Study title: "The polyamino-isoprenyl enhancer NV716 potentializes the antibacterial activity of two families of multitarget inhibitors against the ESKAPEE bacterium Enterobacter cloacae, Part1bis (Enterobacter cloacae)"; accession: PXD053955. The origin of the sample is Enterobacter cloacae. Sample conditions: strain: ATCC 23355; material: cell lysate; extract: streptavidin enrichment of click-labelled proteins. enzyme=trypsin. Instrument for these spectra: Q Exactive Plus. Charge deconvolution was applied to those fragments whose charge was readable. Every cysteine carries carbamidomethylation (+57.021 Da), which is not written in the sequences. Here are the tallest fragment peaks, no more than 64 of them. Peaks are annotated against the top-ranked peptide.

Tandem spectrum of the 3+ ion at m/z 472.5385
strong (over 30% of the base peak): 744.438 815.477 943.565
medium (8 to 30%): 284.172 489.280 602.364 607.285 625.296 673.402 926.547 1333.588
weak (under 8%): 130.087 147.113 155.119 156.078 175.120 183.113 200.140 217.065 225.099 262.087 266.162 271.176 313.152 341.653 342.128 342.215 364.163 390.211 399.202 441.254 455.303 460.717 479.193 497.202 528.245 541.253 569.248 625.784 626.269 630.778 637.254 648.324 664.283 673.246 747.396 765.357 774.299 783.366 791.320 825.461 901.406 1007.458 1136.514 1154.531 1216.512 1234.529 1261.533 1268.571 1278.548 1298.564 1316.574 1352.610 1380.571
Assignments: y1 (147.11), y2 (284.17), y3 (399.20), y4 (528.25), y5 (625.30), y5++ (313.15), y7 (783.37), y8++ (460.72), y9 (1007.46), y10 (1154.53), y11 (1268.57), b2 (262.09), b7 (791.32), y1-NH3 (130.09), y2-H2O (266.16), y5-H2O (607.29), y7-H2O (765.36), y10-H2O (1136.51), y10-NH3++ (569.25), y11-H2O++ (625.78), b6-CH4SO (626.27), b6-NH3 (673.25), internal PED (342.13), internal PEDH (479.19)
Likeliest peptide: M(ox)NFSHGTPEDHK
Posterior probability: 99%
PTMs: oxidation on M1
Theoretical neutral mass: 1414.5936 Da
Error: +0.1 ppm
Matched intensity: 27%
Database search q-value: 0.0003
Observed mass: 1414.594 Da